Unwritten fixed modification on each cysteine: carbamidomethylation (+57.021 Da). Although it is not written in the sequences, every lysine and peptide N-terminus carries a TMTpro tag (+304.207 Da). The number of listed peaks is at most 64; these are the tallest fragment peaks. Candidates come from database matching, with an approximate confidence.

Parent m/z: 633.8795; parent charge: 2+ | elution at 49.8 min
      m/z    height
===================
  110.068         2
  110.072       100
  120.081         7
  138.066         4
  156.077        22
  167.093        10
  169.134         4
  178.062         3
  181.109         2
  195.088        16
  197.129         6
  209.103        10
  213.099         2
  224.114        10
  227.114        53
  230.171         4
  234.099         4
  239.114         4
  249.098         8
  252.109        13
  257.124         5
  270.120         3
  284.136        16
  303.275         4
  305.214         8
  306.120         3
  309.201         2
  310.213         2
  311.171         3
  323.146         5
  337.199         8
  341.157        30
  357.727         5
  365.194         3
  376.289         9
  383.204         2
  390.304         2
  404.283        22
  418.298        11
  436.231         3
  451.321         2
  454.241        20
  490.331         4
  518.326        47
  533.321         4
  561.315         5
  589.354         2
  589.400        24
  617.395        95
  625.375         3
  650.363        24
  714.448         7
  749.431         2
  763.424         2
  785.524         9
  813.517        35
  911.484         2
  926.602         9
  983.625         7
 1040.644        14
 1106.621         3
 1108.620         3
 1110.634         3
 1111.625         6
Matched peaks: {"y(2)+": 227.114, "y(3)+": 284.136, "y(4)+": 341.157, "y(5)+": 454.241, "y(7)+": 650.363, "y(8)+": 749.431, "b(1)+": 404.283, "b(2)+": 518.326, "b(3)+": 617.395, "b(4)+": 714.448, "b(5)+": 813.517, "b(6)+": 926.602, "b(7)+": 983.625, "b(8)+": 1040.644, "b(9)++": 589.354, "y(2)-H2O+": 209.103, "y(4)-H2O+": 323.146, "a(1)+": 376.289, "a(2)+": 490.331, "a(3)+": 589.400, "a(5)+": 785.524, "int(GH-CO)": 167.093, "int(VP-CO)": 169.134, "int(GH)": 195.088, "int(VP)": 197.129, "int(GGH)": 252.109, "int(PVI)": 310.213, "int(NVP)": 311.171, "int(IGGH)": 365.194, "int(PVIGGH)": 561.315, "immonium H": 110.072, "tag ion": 305.214}
Peptide call: VNVPVIGGHA, probability 99%
Mods: only the fixed ones | Elemental formula: C51[13C]7H96N14[15N]2O15 | Calculated monoisotopic mass: 1265.7417 Da | Intensity explained: 81% | Bonds covered: 9 of 9 | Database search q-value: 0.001 | Protein: Malate dehydrogenase, mitochondrial (MDH2, P40926) | Position in protein: 192-201 | Precursor neutral mass: 1265.744 Da | Order taken from the database: none

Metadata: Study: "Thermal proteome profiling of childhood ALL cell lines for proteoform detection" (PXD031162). Origin (species): Homo sapiens. Thermal proteome profiling of 20 childhood B cell precursor acute lymphoblastic leukemia cell lines was used to detect functional proteoform groups from peptide melting curves and to link proteoform thermal stability to drug sensitivity. Each TMTpro 16-plex set combines eight heating temperatures (41–63 °C) of two cell lines and was deeply fractionated by HiRIEF before LC-MS/MS. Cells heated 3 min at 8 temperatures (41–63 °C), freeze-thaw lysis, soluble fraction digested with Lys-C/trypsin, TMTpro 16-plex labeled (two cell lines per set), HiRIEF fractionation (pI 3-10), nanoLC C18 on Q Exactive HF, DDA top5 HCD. Proteolytic enzyme: trypsin. Acquisition details: instrument Q Exactive HF, fragmentation HCD.